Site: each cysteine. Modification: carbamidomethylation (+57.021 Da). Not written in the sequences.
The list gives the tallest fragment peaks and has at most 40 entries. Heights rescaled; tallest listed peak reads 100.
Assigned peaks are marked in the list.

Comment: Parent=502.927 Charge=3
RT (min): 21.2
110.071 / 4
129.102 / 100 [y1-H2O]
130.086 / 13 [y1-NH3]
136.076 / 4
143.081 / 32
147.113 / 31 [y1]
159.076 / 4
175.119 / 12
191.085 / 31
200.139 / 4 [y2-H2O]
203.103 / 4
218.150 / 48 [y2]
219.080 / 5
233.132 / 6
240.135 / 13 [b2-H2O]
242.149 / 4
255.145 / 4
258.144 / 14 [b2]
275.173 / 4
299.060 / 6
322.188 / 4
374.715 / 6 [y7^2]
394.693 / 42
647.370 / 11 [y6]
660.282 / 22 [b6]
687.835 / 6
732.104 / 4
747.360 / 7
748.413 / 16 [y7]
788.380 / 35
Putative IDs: {"KETEGDVTSVKDAK": "90%"}
Modified residues: none
Calculated mass: 1505.7573 Da
Matched intensity: 56%
Backbone bonds with an ion: 6 of 13
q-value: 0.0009
Species: Homo sapiens
Measured neutral mass: 1505.759 Da
Stretches of unproven order: K1-E2, T3-D6, S9-D12

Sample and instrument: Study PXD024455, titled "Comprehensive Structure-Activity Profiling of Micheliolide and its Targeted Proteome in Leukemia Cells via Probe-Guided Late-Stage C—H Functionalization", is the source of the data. In terms of species, the sample is from Homo sapiens. Conditions of this sample: strain: M9-ENL1; material: cell lysate; extract: neutravidin pull-down with biotinylated micheliolide probe. The protein sample was treated with trypsin for digestion. Instrument and fragmentation method: Q Exactive Plus, HCD.